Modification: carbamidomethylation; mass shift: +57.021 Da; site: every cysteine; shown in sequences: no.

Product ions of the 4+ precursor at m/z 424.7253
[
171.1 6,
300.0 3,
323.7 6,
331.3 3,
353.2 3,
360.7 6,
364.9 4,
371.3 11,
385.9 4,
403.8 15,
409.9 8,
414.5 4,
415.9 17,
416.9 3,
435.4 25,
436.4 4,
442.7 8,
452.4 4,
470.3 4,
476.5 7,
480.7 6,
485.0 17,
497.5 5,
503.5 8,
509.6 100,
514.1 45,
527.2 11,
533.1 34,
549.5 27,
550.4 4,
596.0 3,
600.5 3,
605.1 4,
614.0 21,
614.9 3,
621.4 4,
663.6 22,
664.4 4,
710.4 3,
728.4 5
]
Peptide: VASLVEEVQSAHDRR 99%
Modified residues: none
Chemical formula: C70H118N24O25
Backbone bonds with an ion: 8 of 14
Neutral mass: 1694.872 Da
Order not fixed by the main ion series: S3-L4, Q9-D13
Fragment matches:
- y13^3, 509.6
- y14^3, 533.1
- y9^2, 549.5
- y7^2, 435.4
- y11^2, 663.6
- y10^2, 614.0
- y8^2, 485.0
- b4, 371.3
- y11^3, 442.7
- b2, 171.1
- b7, 728.4
- b5-18, 452.4
- b5, 470.3
- b7^2, 364.9
- b7-18, 710.4
- b4-18, 353.2
- y2, 331.3

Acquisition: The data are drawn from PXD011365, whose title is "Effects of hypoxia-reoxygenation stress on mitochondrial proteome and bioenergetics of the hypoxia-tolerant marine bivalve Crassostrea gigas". The sample comes from Magallana gigas. For digestion, trypsin was used. The fragment scans are low resolution (about ±0.5 m/z).